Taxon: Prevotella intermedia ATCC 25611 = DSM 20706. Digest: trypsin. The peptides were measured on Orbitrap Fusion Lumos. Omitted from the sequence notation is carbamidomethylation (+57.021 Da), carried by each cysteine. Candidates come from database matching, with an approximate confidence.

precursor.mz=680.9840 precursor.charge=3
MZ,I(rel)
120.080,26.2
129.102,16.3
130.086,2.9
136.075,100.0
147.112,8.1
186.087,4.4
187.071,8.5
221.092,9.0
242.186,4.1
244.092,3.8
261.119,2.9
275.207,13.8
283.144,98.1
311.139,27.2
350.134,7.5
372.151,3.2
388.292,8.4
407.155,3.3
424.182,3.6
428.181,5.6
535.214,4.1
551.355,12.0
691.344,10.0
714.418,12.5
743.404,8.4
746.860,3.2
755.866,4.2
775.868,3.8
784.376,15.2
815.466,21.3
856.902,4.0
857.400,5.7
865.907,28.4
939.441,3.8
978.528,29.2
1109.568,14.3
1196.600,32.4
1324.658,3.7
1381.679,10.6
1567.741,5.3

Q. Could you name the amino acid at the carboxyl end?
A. Lysine, symbol K.

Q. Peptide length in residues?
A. Length: 16 residues.

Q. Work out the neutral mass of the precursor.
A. 2039.930 Da = 3 × (m/z − 1.00728).

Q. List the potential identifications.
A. YFYGEGQSMYTYYLKK (prob. 99%)

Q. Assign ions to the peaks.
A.
| m/z | ion |
|---|---|
| 147.112 | y1 |
| 275.207 | y2 |
| 388.292 | y3 |
| 551.355 | y4 |
| 714.418 | y5 |
| 815.466 | y6 |
| 978.528 | y7 |
| 1109.568 | y8 |
| 1196.600 | y9 |
| 1324.658 | y10 |
| 1381.679 | y11 |
| 691.344 | y11^2+ |
| 755.866 | y12^2+ |
| 1567.741 | y13 |
| 784.376 | y13^2+ |
| 865.907 | y14^2+ |
| 939.441 | y15^2+ |
| 311.139 | b2 |
| 129.102 | y1-H2O |
| 130.086 | y1-NH3 |
| 746.860 | y12-H2O^2+ |
| 775.868 | y13-NH3^2+ |
| 856.902 | y14-H2O^2+ |
| 857.400 | y14-NH3^2+ |
| 283.144 | a2 |
| 186.087 | int GQ |
| 187.071 | int GE |
| 221.092 | int YG |
| 242.186 | int LK |
| 244.092 | int GEG |
| 350.134 | int YGE |
| 372.151 | int GEGQ |
| 407.155 | int YGEG |
| 428.181 | int YTY |
| 120.080 | F immonium |
| 136.075 | Y immonium |

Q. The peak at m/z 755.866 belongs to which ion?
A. That peak, m/z 755.866, is y12^2+: the last 12 residues (EGQSMYTYYLKK), charge 2+.